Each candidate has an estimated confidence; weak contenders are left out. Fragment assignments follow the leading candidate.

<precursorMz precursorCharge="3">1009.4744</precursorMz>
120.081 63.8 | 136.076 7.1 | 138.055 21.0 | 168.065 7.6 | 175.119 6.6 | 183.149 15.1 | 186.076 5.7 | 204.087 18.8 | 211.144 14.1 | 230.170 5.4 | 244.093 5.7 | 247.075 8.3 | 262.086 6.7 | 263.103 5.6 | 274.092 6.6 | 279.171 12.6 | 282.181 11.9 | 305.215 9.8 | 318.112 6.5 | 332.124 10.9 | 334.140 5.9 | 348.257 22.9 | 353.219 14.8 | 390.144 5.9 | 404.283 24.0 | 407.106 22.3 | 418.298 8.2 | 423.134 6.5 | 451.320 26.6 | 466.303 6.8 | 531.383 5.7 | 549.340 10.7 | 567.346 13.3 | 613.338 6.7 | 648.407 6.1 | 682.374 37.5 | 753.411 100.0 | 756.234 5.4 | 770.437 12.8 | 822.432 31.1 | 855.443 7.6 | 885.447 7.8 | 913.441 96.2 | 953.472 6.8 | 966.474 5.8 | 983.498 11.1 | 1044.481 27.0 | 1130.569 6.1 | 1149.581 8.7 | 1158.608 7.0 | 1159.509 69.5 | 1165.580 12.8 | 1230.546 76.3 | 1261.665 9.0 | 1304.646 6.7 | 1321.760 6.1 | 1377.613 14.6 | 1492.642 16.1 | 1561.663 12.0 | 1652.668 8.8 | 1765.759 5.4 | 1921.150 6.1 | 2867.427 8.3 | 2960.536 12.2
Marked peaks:
mz,ion
753.41,b(4)
913.44,b(5)
1230.55,b(8)
1159.51,b(7)
120.08,F immonium
682.37,b(3)
1044.48,b(6)
404.28,b(1)
407.11,int. C(+57.02)MD
1492.64,b(10)
183.15,int. LP-CO
353.22,int. PLAA
1377.61,b(9)
211.14,int. LP
567.35,b(2)
279.17,y(2)
282.18,int. PLA
549.34,b(2)-H2O
305.22,tag ion
1261.67,y(11)
1652.67,b(11)
247.08,int. MD
885.45,a(5)
136.08,Y immonium
466.30,int. PLAAL
613.34,int. PLAALM(+15.99)
262.09,int. M(+15.99)N
423.13,int. FDC(+57.02)
318.11,int. MDA
390.14,int. M(+15.99)NQ
334.14,int. DAF
263.10,int. FD
1765.76,b(12)
Rank 1: (+304.21)-VYDAC(+57.02)MDAFDC(+57.02)LPLAALM(+15.99)NQQFL
P(correct): 90%
Competing matches: (+304.21)-VYDAC(+57.02)MDAFDC(+57.02)LP(+15.99)LAALMNQQFL (10%)
From protein: Protein phosphatase 3 catalytic subunit alpha (Ppp3ca, P63329)
Location: 174-196
Cleavage: one end was not made by the enzyme
Stretches of unproven order: P13-Q21, F22-L23

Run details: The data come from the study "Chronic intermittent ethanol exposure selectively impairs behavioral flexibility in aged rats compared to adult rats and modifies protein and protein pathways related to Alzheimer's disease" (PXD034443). Species of origin: Rattus norvegicus. Conditions of this sample: material: hippocampus; time: aged (70 weeks old at start); tmt mix: ethanol gavage and water gavage rats; fraction: 4. Proteins were proteolysed with trypsin. MS used: Q Exactive HF.